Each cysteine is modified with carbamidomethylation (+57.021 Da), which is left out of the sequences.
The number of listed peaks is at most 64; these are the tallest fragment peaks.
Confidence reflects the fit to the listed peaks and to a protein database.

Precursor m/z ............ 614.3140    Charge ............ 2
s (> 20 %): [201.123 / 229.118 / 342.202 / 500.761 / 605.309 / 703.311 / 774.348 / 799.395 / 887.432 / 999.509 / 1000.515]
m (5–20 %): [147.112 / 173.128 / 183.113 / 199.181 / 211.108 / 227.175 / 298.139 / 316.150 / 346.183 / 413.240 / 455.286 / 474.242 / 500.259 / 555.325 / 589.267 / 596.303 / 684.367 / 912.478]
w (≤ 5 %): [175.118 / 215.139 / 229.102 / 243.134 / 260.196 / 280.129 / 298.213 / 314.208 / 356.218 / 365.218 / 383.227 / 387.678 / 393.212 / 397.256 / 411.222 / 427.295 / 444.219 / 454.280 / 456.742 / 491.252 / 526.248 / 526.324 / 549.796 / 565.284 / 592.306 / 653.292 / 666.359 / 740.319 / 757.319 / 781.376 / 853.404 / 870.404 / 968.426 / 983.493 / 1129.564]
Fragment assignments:
y1: 147.112
y2: 260.196
y3: 397.256
y4: 454.280
y5: 555.325
y6: 684.367
y7: 799.395
y8: 912.478
y8(2+): 456.742
y9: 999.509
y9(2+): 500.259
y10(2+): 549.796
b2: 229.118
b3: 316.150
b7: 774.348
b9: 968.426
y6-18: 666.359
y7-18: 781.376
y9-18(2+): 491.252
b2-18: 211.108
b3-18: 298.139
b4-18: 411.222
b5-18: 526.248
a2: 201.123
precursor-18(2+): 605.309
First choice: EVSLDETGHIK
Conf.: 0.99
Mods: none | Elemental formula: C52H86N14O20 | Calculated monoisotopic mass: 1226.6143 Da | Precursor mass error: -0.7 ppm | Explained intensity: 57% | Protein: Small ribosomal subunit protein uS7B (rps502, Q9P3T6) | Taxon: Schizosaccharomyces pombe | Neutral mass: 1226.613 Da
Likely interfering peptide: VEIIANDQGNR/2 at m/z 614.82, with y1 175.118, b3 342.202, y3 346.183, b4 455.286, y4 474.242, b5 526.324, y5 589.267, y6 703.311, y8 887.432, y9 1000.515, y10 1129.564

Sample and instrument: Sample organism: Schizosaccharomyces pombe. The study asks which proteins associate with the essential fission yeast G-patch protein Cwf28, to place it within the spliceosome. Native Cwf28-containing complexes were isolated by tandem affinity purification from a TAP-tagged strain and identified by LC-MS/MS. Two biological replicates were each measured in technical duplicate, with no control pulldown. Protein cleavage by trypsin. Acquisition: HCD on LTQ Orbitrap Elite.